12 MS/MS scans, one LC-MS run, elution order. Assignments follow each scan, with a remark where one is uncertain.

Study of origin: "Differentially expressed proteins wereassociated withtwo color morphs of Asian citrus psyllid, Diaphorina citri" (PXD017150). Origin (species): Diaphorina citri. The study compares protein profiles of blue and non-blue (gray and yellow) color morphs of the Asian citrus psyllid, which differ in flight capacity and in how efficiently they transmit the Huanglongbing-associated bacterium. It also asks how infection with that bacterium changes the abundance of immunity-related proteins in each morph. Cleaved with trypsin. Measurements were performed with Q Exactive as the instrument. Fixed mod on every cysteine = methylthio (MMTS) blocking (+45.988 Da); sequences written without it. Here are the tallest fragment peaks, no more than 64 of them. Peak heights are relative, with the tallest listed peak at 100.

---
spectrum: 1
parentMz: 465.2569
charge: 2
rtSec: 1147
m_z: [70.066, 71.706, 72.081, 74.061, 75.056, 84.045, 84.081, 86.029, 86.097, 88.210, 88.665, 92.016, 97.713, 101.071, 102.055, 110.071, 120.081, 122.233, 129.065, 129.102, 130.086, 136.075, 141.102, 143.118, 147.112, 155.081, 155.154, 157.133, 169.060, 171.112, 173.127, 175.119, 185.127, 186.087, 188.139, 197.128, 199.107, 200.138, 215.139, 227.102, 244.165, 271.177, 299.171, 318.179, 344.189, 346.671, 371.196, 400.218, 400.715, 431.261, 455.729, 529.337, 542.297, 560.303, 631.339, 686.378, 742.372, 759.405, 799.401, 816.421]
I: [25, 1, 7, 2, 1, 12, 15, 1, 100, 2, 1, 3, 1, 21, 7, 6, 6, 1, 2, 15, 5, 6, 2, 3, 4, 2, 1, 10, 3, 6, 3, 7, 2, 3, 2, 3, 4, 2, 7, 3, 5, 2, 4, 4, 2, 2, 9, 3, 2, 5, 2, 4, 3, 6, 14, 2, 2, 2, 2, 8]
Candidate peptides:
- LGQAEIE[Methyl]R | 90%
Modifications: methylation on E7; Calculated monoisotopic mass: 928.4978 Da; Precursor error: +1.6 ppm; Backbone bonds with an ion: 7 of 7; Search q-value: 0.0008; From protein: Mitochondrial-processing peptidase subunit beta (LOC103512280, A0A1S3D669); Organism: Diaphorina citri; Order not fixed by the main ion series: none
Peaks accounted for: y1 175.12, y2 318.18, y3 431.26, y4 560.30, y5 631.34, y6 759.41, y7 816.42, b2 171.11, b3 299.17, y4-H2O 542.30, y6-NH3 742.37, y6-H2O²⁺ 371.20, y7-NH3 799.40, a2 143.12, a3 271.18, internal-GQ 186.09, E-H2O immonium 84.05, L/I immonium 86.10, Q immonium 101.07, E immonium 102.06

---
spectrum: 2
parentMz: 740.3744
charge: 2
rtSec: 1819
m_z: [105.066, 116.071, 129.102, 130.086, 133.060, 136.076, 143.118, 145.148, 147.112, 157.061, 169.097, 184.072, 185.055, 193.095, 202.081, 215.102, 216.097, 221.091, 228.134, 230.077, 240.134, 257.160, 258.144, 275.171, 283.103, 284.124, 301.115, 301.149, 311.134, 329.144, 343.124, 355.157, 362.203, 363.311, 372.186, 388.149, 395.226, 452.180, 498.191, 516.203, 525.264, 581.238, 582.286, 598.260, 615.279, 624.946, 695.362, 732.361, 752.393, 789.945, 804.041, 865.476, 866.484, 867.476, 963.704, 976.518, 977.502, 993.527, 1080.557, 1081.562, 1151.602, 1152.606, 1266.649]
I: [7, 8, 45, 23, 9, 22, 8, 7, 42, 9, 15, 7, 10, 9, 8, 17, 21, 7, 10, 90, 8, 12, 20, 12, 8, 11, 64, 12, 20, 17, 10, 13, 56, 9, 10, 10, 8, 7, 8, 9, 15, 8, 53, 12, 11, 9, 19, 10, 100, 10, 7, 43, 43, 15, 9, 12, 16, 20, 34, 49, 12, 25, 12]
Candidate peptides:
- VN[Deamidated]NASQIGLGYSQK | 95%
Modifications: deamidation on N2; Calculated monoisotopic mass: 1478.7365 Da; Precursor error: -1.5 ppm; Backbone bonds with an ion: 12 of 13; Order not fixed by the main ion series: V1-N2
Peaks accounted for: y1 147.11, y2 275.17, y3 362.20, y4 525.26, y5 582.29, y6 695.36, y7 752.39, y8 865.48, y9 993.53, y10 1080.56, y11 1151.60, b2 215.10, b3 329.14, b6 615.28, y1-H2O 129.10, y1-NH3 130.09, y2-H2O 257.16, y2-NH3 258.14, y9-NH3 976.52, b3-H2O 311.13, a3 301.15, internal-GY-CO 193.10, internal-N[Deamidated]N-CO 202.08, internal-SQ 216.10, internal-GY 221.09, internal-GLG 228.13, internal-N[Deamidated]N 230.08, internal-N[Deamidated]NA 301.12, Y immonium 136.08, y8 isotope 866.48

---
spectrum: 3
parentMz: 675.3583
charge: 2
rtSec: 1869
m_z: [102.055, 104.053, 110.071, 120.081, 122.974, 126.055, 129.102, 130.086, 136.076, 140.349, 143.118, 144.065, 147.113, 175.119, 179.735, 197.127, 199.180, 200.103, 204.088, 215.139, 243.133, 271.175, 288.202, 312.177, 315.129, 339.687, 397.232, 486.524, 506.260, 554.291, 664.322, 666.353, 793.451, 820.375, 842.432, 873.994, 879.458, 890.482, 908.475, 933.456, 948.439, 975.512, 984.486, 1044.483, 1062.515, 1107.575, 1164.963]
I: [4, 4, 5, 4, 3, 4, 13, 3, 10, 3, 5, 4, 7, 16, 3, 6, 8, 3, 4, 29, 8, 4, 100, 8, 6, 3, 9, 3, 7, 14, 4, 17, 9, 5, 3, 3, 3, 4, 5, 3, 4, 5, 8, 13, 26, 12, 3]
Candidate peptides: unknown

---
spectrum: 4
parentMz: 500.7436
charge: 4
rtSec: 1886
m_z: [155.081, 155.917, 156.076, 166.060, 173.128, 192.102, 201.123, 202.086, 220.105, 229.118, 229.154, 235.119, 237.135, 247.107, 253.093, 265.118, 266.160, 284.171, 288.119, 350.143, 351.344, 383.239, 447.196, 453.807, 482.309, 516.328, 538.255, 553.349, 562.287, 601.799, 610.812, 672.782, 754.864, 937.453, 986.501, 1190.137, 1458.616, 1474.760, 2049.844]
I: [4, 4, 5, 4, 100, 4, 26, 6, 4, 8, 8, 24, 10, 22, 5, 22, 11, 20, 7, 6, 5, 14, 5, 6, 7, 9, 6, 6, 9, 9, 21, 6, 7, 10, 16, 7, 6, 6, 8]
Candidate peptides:
- TVEYTADPHN[Deamidated]GFNAVVHK | 75%
- TVEYTADPHNGFN[Deamidated]AVVHK | 10%
From protein: Cuticle protein 7-like (LOC103519424, A0A1S3DIR9); Organism: Diaphorina citri
Peaks accounted for under the best match: y2 284.17, y3 383.24, y4 482.31, y5 553.35, y9 986.50, y10²⁺ 562.29, y11²⁺ 610.81, b2 201.12, y2-H2O 266.16, a2 173.13, internal-VE 229.12, internal-PH 235.12, internal-VH 237.14, internal-YT-H2O 247.11, internal-HN[Deamidated] 253.09, internal-YT 265.12, internal-TAD 288.12, internal-DPH 350.14

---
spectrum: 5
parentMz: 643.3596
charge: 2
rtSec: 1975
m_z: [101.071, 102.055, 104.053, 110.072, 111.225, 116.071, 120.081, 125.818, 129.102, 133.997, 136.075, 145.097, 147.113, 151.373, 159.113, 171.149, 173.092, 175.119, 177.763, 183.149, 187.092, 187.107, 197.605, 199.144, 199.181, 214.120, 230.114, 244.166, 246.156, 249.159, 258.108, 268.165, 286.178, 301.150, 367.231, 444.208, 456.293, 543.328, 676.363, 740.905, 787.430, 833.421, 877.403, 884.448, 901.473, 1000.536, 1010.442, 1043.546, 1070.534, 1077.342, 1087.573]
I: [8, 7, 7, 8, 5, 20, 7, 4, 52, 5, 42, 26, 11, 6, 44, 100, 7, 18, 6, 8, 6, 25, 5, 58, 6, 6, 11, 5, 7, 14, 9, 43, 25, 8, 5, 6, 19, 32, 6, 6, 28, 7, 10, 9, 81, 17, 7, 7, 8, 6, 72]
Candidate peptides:
- VVSVNE[Methyl]TSPIAR | 90%
Modifications: methylation on E6; Calculated monoisotopic mass: 1284.7038 Da; Precursor error: +0.7 ppm; Backbone bonds with an ion: 8 of 11; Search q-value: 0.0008; From protein: Cytochrome b-c1 complex subunit 2, mitochondrial (LOC103510564, A0A3Q0J125); Organism: Diaphorina citri; Order not fixed by the main ion series: E6-T7, P9-I10
Peaks accounted for: y1 175.12, y2 246.16, y4 456.29, y5 543.33, y7 787.43, y8 901.47, y9 1000.54, y10 1087.57, b2 199.14, b3 286.18, y8-NH3 884.45, b3-H2O 268.17, b4-H2O 367.23, a2 171.15, internal-VS-CO 159.11, internal-VS 187.11, internal-VN 214.12, internal-NE[Methyl]-CO 230.11, internal-NE[Methyl] 258.11, internal-SVN 301.15, internal-SVNE[Methyl] 444.21

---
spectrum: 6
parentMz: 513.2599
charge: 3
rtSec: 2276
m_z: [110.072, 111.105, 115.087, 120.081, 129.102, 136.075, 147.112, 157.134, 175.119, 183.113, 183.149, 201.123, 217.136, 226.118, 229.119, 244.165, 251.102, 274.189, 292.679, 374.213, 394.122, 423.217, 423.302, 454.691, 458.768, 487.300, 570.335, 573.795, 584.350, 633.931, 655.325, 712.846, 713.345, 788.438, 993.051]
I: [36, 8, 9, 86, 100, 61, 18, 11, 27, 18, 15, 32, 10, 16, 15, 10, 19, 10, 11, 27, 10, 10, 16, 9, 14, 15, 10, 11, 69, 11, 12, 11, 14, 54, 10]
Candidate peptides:
- IDYDDKGFPLGQR[Methyl] | 40%
Peaks accounted for: y3 374.21, y4 487.30, y5 584.35, y5²⁺ 292.68, y7 788.44, y8²⁺ 458.77, y10²⁺ 573.80, y11²⁺ 655.33, y12²⁺ 712.85, b2 229.12, a2 201.12, internal-DYD 394.12, F immonium 120.08, Y immonium 136.08, y12²⁺ isotope 713.35

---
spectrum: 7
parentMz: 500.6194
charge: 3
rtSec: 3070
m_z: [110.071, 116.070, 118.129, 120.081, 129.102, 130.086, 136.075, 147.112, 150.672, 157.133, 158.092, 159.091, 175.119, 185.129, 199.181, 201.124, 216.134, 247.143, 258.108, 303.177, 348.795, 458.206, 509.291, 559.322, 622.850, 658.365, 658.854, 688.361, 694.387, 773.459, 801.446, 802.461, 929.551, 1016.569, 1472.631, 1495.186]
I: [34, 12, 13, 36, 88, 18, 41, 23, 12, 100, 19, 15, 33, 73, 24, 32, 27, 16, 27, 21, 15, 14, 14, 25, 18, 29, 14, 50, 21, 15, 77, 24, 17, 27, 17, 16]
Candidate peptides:
- LAADLSKLEE[Methyl]IAGR | 85%
Modifications: methylation on E10; Calculated monoisotopic mass: 1498.8355 Da; Precursor error: +0.6 ppm; Backbone bonds with an ion: 9 of 13; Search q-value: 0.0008; From protein: arginine kinase (LOC103508767, A0A3Q0J1H2); Organism: Diaphorina citri; Order not fixed by the main ion series: L1-A2, D4-L5, E10-I11, A12-G13
Peaks accounted for: y1 175.12, y3 303.18, y5 559.32, y6 688.36, y7 801.45, y8 929.55, y9 1016.57, y11²⁺ 622.85, y12²⁺ 658.37, b2 185.13, y1-NH3 158.09, a2 157.13, internal-LS 201.12, internal-SK 216.13, internal-AAD 258.11

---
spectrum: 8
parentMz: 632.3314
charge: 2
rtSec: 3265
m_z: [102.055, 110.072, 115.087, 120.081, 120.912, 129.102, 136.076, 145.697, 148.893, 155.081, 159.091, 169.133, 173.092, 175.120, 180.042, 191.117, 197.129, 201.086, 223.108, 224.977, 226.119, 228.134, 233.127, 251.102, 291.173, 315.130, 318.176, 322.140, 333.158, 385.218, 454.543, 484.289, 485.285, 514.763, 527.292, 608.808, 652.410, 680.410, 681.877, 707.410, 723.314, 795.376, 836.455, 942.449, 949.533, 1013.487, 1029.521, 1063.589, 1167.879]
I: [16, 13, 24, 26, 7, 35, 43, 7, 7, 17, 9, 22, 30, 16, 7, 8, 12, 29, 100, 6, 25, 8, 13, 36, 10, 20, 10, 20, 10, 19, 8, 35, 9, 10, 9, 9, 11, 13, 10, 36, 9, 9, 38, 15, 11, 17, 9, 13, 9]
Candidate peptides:
- AENLEYLLE[Methyl]R | 90%
Modifications: methylation on E9; Calculated monoisotopic mass: 1262.6507 Da; Precursor error: -1.9 ppm; Backbone bonds with an ion: 6 of 9; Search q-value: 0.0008; From protein: LOW QUALITY PROTEIN: apolipophorins-like (LOC103505251, A0A3Q0IJI9); Organism: Diaphorina citri; Order not fixed by the main ion series: A1-E2, Y6-L8
Peaks accounted for: y1 175.12, y2 318.18, y5 707.41, y6 836.46, y7 949.53, y8 1063.59, b2 201.09, b3 315.13, a2 173.09, E immonium 102.06, Y immonium 136.08

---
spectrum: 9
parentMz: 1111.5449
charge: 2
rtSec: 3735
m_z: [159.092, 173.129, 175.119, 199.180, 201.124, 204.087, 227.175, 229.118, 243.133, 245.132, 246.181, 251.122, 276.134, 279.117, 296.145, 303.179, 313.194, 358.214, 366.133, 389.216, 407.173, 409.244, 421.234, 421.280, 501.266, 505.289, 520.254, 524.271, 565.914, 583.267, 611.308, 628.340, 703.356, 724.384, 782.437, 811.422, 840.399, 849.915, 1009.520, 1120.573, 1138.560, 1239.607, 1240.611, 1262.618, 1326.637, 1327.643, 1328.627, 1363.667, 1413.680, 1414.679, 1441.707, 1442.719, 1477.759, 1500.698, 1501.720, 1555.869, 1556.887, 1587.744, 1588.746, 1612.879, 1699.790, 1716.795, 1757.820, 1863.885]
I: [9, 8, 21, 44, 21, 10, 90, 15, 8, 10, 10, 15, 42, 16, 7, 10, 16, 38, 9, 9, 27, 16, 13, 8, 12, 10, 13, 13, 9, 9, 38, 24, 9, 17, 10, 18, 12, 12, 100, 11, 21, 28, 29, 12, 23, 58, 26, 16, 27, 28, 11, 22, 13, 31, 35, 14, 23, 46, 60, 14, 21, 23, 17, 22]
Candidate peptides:
- LLMFQSSSSTEPTSLSDYVK isolated at M+2 | 98%
Modifications: none; Calculated monoisotopic mass: 2219.0668 Da; Backbone bonds with an ion: 16 of 19; From protein: Heat shock protein 83 (LOC103511108, A0A1S4EDP9); Organism: Diaphorina citri; Order not fixed by the main ion series: P12-T13, V19-K20
Peaks accounted for: y2 246.18, y3 409.24, y4 524.27, y5 611.31, y6 724.38, y7 811.42, y9 1009.52, y10 1138.56, y11 1239.61, y12 1326.64, y13 1413.68, y14 1500.70, y15 1587.74, b2 227.18, b3 358.21, b4 505.29, b6-NH3 703.36, a2 199.18, internal-SL-CO 173.13, internal-SL 201.12, internal-LM 245.13, internal-MF-CO 251.12, internal-FQ 276.13, internal-MF 279.12, internal-MFQ 407.17, y11 isotope 1240.61, y12 isotope 1327.64, y13 isotope 1414.68, y15 isotope 1588.75

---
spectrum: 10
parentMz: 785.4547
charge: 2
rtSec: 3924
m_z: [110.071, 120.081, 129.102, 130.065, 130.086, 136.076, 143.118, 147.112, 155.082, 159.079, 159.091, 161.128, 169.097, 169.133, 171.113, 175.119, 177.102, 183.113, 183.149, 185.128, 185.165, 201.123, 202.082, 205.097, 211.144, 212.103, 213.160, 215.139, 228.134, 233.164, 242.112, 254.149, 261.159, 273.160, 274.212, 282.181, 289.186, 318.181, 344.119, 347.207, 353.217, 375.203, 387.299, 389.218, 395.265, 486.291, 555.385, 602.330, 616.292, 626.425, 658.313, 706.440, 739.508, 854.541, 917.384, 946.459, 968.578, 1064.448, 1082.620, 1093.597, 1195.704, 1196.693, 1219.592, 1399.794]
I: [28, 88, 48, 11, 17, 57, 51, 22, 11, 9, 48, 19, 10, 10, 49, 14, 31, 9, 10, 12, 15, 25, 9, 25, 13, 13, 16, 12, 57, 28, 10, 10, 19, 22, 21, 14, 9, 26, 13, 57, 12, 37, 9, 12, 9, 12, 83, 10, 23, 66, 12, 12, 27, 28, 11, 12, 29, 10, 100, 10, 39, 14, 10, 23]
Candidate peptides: not identified

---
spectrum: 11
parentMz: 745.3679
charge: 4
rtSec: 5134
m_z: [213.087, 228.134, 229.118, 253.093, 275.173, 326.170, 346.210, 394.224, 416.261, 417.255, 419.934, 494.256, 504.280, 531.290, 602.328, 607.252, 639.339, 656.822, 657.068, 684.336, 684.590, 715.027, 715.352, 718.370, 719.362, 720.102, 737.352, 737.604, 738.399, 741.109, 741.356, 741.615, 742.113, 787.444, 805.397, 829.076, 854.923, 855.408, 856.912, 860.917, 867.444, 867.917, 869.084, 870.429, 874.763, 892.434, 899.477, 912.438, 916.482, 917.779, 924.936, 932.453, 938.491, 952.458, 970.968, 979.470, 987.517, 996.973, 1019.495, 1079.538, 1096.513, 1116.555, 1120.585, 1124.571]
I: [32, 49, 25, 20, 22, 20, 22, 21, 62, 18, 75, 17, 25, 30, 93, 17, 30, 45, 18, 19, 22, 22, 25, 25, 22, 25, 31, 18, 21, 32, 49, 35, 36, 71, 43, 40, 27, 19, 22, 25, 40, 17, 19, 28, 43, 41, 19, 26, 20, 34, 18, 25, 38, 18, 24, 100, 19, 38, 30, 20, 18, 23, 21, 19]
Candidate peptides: unidentified

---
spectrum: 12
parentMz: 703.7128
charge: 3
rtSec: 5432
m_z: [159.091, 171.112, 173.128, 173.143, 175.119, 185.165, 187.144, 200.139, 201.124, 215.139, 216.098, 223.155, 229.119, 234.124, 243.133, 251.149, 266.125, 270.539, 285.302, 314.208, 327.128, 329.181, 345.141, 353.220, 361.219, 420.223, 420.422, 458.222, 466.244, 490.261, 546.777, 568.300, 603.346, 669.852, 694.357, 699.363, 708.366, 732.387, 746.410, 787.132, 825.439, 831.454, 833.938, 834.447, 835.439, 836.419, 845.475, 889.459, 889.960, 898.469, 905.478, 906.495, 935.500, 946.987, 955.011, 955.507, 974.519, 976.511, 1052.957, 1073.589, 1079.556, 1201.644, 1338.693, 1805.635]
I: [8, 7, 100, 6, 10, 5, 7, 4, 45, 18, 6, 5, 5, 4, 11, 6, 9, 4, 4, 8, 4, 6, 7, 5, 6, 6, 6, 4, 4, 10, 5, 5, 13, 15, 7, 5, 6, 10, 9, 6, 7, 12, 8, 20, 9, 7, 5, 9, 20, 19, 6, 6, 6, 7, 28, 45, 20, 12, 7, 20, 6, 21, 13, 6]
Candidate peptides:
- SLLESQLHQVE[Methyl]VELESVR | 55%
- SLLESQLHQVEVE[Methyl]LESVR | 35%
From protein: Paramyosin, long form (LOC103508718, A0A3Q0IRX6); Organism: Diaphorina citri
Peaks accounted for under the best match: y1 175.12, y3 361.22, y4 490.26, y5 603.35, y6 732.39, y7 831.45, y8 974.52, y9 1073.59, y10 1201.64, y11 1338.69, y11²⁺ 669.85, y14²⁺ 833.94, y15²⁺ 898.47, y16²⁺ 955.01, b2 201.12, b3 314.21, b10²⁺ 568.30, y14-NH3²⁺ 825.44, y15-H2O²⁺ 889.46, y15-NH3²⁺ 889.96, a2 173.13, internal-LE-CO 215.14, internal-SQ 216.10, internal-LH-CO 223.16, internal-VE 229.12, internal-LE 243.13, internal-LH 251.15, internal-HQ 266.13, internal-ESQ-H2O 327.13, internal-SQL 329.18, internal-ESQ 345.14, internal-LESQ 458.22, internal-SQLH 466.24, y16²⁺ isotope 955.51